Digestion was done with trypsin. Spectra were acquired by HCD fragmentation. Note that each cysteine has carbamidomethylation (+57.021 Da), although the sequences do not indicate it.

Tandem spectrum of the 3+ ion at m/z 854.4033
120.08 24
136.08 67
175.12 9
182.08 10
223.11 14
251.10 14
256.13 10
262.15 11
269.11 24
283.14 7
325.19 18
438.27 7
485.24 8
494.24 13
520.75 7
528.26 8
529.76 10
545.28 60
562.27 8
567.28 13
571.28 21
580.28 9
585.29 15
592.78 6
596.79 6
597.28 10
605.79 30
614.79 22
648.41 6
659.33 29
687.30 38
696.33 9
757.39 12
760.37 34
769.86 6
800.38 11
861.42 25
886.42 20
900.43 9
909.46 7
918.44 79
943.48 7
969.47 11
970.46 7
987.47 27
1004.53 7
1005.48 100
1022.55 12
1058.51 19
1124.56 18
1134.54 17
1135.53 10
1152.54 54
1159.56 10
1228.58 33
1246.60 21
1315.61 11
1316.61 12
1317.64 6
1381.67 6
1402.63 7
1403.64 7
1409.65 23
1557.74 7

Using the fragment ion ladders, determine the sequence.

Taking the precursor at m/z 854.4033 with its charge of 3+, we get a neutral mass of 2560.188 Da.

Take water plus a proton (19.018) as the start and read the y series from the C-terminus:
y1 175.12: +156.10 = R
y2 262.15: +87.03 = S
y4 545.28: +283.13 = tentatively P + W, order unknown
y5 659.33: +114.05 = N
y6 760.37: +101.04 = T
y7 861.42: +101.05 = T
y8 918.44: +57.02 = G
y9 1005.48: +87.04 = S
y10 1152.54: +147.06 = F
y11 1315.61: +163.07 = Y
y12 1402.63: +87.02 = S
The whole peptide (MH+) lies 1158.57 above the last y ion, matching residues not identified by this step

The b series goes from the N-terminus, and its starting value is a proton (1.007):
b(n) 571.28: +570.27 = residues not identified by this step
b(n) 757.39: +186.11 = tentatively S + V, order unknown
b(n) 886.42: +129.03 = E
b(n) 987.47: +101.05 = T
b(n) 1058.51: +71.04 = A
b(n) 1159.56: +101.05 = T
b(n) 1246.60: +87.04 = S
b(n) 1409.65: +163.05 = Y

These steps get as far as [570.27][186.11]ETATSYFSGTTN[283.13]SR, leaving the gaps open.

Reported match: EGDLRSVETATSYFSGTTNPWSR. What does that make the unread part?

570.27 = EGDLR (calculated 570.276)
186.11 = SV (calculated 186.100)
283.13 = PW (calculated 283.132)
Peptide mass: 2560.183 Da (calculated).

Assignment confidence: confident, 99%
Fragment annotation: 120.08 [imm. F]; 136.08 [imm. Y]; 175.12 [y_1]; 223.11 [internal SY-CO]; 251.10 [internal SY]; 262.15 [y_2]; 485.24 [b_9-H2O 2+]; 494.24 [b_9 2+]; 520.75 [b_10-H2O 2+]; 528.26 [y_4-NH3]; 529.76 [b_10 2+]; 545.28 [y_4]; 571.28 [b_5]; 580.28 [b_11 2+]; 614.79 [b_12-H2O 2+]; 659.33 [y_5]; 696.33 [b_13-H2O 2+]; 757.39 [b_7]; 760.37 [y_6]; 769.86 [b_14-H2O 2+]; 861.42 [y_7]; 886.42 [b_8]; 900.43 [y_8-H2O]; 918.44 [y_8]; 969.47 [b_9-H2O]; 970.46 [b_9-NH3]; 987.47 [b_9]; 1005.48 [y_9]; 1058.51 [b_10]; 1134.54 [y_10-H2O]; 1135.53 [y_10-NH3]; 1152.54 [y_10]; 1159.56 [b_11]; 1228.58 [b_12-H2O]; 1246.60 [b_12]; 1315.61 [y_11]; 1316.61 [y_11 M+1]; 1381.67 [a_13]; 1402.63 [y_12]; 1403.64 [y_12 M+1]; 1409.65 [b_13]